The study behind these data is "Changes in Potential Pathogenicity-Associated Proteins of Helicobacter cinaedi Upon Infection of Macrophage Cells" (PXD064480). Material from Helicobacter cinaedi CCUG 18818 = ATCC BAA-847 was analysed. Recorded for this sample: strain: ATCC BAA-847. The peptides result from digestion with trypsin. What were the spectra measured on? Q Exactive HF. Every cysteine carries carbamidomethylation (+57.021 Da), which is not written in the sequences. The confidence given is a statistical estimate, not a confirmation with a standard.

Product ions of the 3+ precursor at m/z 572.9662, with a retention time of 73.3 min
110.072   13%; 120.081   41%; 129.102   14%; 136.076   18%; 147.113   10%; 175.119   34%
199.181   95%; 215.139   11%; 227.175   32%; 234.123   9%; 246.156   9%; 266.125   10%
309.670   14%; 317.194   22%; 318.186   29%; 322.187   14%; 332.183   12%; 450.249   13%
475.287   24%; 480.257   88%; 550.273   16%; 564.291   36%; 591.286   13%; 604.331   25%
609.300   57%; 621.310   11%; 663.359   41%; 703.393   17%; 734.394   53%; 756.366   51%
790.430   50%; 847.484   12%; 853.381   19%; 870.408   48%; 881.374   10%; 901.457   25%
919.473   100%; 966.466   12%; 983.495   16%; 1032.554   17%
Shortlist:
1. IAHQNVALNFEYAAR 0.99
Mods: none; Precursor mass error: +1.4 ppm; Explained intensity: 55%; Protein: Efflux transporter, RND family, MFP subunit (ttgA, A0AAI8QGT8); Location: 41-55; Observed mass: 1715.877 Da
Matched peaks:
  175.119 y1 +R
  246.156 y2 +A
  317.194 y3 +A
  480.257 y4 +Y
  609.300 y5 +E
  756.366 y6 +F
  870.408 y7 +N
  983.495 y8 +L
  322.187 b3 +IAH
  450.249 b4 +Q
  564.291 b5 +N
  663.359 b6 +V
  332.183 b6^2
  734.394 b7 +A
  847.484 b8 +L
  591.286 y5-H2O
  853.381 y7-NH3
  966.466 y8-NH3
  266.125 int HQ
  110.072 H immonium
  120.081 F immonium
  136.076 Y immonium
Probable second peptide in the scan: LLESVESQLK, 2+, precursor 573.33. Ions: y1 147.113, b2 227.175, y4 475.287, y5 604.331, y7 790.430, y8 919.473, y9 1032.554